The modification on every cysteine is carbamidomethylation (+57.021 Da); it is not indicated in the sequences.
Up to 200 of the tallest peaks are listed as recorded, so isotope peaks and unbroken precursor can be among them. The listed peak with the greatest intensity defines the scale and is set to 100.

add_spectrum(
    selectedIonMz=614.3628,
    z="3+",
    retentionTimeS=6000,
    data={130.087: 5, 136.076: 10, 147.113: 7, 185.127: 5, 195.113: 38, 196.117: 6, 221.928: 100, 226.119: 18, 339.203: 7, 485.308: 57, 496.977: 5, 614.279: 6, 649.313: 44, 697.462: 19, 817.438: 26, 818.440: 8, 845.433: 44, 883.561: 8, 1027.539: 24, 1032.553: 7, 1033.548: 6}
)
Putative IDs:
#1 YRPTMPVISVVIPQLK (90%)
Modified residues: none
Molecular formula: C86H145N21O21S
Theoretical neutral mass: 1840.0645 Da
Error: +1.1 ppm
Matched intensity: 61%
Bond coverage: 6 of 15
Protein: Pyruvate kinase (KK1_029328, A0A151S2F3)
Measured neutral mass: 1840.067 Da
Order not shown by the fragments: Y1-M5, P6-V7, S9-V10, V11-I12, P13-L15
Fragment matches: y1 (147.11), y4 (485.31), y6 (697.46), y8 (883.56), b5 (649.31), b7 (845.43), y1-NH3 (130.09), b9-H2O (1027.54), a7 (817.44), internal PQ (226.12), internal IPQ (339.20), imm. Y (136.08), a7 M+1 (818.44)

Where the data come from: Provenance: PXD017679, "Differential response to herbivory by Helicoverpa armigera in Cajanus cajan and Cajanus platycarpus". The sample was obtained from Cajanus cajan. Experimental condition: material: leaf. Protease for the digest: trypsin. The instrument was Q Exactive HF.